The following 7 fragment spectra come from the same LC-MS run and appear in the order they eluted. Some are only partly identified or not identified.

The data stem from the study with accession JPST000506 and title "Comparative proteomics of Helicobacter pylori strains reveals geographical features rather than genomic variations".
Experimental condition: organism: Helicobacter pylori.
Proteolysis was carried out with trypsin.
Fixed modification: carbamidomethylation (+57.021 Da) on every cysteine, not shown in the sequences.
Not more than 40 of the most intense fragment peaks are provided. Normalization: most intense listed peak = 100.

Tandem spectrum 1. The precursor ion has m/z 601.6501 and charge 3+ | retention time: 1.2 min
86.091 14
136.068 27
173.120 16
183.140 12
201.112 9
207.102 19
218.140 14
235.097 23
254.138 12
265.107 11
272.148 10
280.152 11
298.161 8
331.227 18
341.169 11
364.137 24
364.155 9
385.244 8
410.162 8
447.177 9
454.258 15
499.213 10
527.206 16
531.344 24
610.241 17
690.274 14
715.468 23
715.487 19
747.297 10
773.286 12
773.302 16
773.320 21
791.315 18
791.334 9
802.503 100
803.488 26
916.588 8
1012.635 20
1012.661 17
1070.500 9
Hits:
- YAEYYTPLSIASIIAK | 90%
Molecular formula: C86H131N17O25; Monoisotopic mass: 1801.9502 Da
Fragment matches: 364.155 (b3) | 385.244 (int. LSIA) | 499.213 (a4) | 527.206 (b4) | 531.344 (y5) | 690.274 (b5) | 715.468 (y7) | 773.320 (b6-H2O) | 791.334 (b6) | 802.503 (y8) | 1012.635 (y10) | 1070.500 (b9-H2O)

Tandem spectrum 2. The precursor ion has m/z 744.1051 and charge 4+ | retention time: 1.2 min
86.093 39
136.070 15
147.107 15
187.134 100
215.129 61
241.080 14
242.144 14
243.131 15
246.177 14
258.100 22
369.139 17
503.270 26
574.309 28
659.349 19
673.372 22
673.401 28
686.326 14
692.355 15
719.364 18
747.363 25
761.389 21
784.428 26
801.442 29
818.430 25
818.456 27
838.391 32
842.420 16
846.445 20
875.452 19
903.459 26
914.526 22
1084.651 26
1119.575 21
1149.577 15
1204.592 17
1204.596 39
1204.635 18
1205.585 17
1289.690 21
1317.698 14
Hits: unknown

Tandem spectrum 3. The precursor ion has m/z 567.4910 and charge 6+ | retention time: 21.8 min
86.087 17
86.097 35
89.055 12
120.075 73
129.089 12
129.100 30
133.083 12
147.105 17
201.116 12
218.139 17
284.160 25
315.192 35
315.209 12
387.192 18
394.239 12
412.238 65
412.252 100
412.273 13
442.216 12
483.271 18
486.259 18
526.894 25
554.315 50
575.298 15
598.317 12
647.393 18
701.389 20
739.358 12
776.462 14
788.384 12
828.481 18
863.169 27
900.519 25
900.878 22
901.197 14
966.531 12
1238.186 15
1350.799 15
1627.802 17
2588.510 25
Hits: no confident match

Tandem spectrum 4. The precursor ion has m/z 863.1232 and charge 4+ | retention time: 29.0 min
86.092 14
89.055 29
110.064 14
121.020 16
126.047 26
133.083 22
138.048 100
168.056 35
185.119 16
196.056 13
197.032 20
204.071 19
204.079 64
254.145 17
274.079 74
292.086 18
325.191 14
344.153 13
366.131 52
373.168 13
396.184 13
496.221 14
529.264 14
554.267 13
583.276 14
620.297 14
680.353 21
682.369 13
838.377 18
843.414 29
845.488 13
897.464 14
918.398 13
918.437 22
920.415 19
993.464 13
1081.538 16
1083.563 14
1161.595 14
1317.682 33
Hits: no confident match

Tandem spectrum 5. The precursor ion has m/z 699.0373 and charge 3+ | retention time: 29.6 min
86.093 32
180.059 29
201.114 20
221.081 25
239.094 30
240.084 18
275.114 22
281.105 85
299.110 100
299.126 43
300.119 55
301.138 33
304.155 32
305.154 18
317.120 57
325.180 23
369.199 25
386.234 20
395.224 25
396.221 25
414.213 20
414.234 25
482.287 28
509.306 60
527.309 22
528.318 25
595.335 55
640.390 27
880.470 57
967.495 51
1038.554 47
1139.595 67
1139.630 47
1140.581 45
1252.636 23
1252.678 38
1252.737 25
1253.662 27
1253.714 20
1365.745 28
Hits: no peptide assigned

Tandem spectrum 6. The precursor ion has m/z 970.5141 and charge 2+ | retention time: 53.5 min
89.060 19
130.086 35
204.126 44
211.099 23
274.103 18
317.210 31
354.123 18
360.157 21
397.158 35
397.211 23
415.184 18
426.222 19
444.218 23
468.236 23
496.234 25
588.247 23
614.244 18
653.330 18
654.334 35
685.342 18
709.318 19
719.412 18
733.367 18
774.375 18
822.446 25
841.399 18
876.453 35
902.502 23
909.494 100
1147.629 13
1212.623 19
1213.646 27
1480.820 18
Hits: unknown

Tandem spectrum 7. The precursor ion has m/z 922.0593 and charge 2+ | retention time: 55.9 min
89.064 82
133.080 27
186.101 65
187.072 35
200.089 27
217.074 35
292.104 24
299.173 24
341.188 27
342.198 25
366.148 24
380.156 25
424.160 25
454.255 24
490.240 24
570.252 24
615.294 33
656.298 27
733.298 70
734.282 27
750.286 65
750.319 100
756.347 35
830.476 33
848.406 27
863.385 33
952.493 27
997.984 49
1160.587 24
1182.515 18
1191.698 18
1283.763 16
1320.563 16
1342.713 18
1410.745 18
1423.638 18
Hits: unidentified